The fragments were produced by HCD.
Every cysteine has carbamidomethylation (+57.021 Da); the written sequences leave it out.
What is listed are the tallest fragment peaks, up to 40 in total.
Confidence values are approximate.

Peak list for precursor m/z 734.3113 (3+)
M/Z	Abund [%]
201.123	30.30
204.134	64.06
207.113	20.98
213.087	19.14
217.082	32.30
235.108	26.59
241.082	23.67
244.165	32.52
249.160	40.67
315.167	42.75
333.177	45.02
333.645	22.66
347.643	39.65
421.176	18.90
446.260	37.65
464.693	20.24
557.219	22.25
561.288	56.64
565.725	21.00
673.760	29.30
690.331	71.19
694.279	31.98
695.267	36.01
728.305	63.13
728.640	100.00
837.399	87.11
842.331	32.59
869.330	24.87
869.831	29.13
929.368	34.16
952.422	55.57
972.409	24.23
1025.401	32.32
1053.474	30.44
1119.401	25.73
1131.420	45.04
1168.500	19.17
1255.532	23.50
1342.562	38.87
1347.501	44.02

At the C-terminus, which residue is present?
Lysine, symbol K.

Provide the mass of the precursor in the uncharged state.
Mass (neutral) 2199.912 Da, computed as (m/z − 1.00728) × 3.

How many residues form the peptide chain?
A total of 19 residues.

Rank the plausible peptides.
QESETHFSSDTDFEDIEGK
Conf.: 99%

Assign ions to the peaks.
728.640 = p-NH3+++, 837.399 = y_7+, 690.331 = y_6+, 204.134 = y_2+, 728.305 = p-H2O+++, 561.288 = y_5+, 952.422 = y_8+, 1131.420 = b_10-NH3+, 333.177 = y_3+, 1347.501 = b_12-NH3+, 315.167 = y_3-H2O+, 347.643 = b_6-H2O++, 1342.562 = y_12+, 446.260 = y_4+, 695.267 = b_6-NH3+, 929.368 = b_8-NH3+, 842.331 = b_7-NH3+, 217.082 = int. ES, 694.279 = b_6-H2O+, 1053.474 = y_9+, 673.760 = b_12-H2O++, 869.831 = b_15-H2O++ isotope, 235.108 = int. FS, 869.330 = b_15-H2O++, 972.409 = y_17++, 241.082 = b_2-NH3+, 1255.532 = y_11+, 557.219 = b_5-H2O+, 565.725 = b_10-H2O++, 207.113 = int. FS-CO, 464.693 = b_8-H2O++, 1168.500 = y_10+, 421.176 = b_7-H2O++

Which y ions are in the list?
y2, y3, y4, y5, y6, y7, y8, y9, y10, y11, y12 and y17.

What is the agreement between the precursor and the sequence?
The m/z calculates to 734.3099, so the error is +1.8 ppm.